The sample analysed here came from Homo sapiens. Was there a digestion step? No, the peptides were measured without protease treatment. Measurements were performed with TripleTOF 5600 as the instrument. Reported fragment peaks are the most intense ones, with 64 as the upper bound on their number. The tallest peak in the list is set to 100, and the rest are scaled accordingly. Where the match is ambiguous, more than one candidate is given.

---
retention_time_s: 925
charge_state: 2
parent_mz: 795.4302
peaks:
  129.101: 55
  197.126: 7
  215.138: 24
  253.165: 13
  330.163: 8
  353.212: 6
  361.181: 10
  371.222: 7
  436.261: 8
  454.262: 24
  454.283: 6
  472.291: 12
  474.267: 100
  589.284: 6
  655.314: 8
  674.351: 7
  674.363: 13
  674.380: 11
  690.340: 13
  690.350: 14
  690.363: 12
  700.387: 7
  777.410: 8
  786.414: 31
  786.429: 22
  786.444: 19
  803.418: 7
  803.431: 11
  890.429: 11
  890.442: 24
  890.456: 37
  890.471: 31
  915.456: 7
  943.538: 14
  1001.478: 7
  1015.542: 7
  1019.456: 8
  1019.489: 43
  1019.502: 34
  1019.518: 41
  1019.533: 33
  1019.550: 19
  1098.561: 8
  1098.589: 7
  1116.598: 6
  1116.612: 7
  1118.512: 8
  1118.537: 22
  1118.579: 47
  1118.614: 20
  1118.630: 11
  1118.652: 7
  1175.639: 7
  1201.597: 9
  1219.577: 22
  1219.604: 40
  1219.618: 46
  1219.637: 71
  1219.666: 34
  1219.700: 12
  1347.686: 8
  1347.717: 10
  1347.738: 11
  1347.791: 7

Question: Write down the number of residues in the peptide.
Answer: A total of 14 residues.

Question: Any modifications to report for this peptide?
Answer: No, nothing to report.

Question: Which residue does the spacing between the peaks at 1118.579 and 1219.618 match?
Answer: Delta = 101.039; match: threonine (T) (residue mass 101.048).

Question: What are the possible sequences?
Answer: EIKTVESITDIRAD
Assignment confidence: 0.99
Alternatives: n/a

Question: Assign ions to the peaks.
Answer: 215.138 a2, 330.163 int(TVE), 353.212 b3-H2O, 361.181 y3, 371.222 b3, 454.262 b4-H2O, 474.267 y4, 589.284 y5, 674.363 y12++, 690.340 y6, 700.387 b6, 786.414 parent-H2O++, 803.431 y7, 890.456 y8, 1001.478 y9-H2O, 1019.502 y9, 1098.561 b10-H2O, 1116.598 b10, 1118.579 y10, 1201.597 y11-H2O, 1219.618 y11, 1347.717 y12

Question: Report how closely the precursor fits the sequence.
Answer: m/z (calc) = 795.4227; error = +9.4 ppm.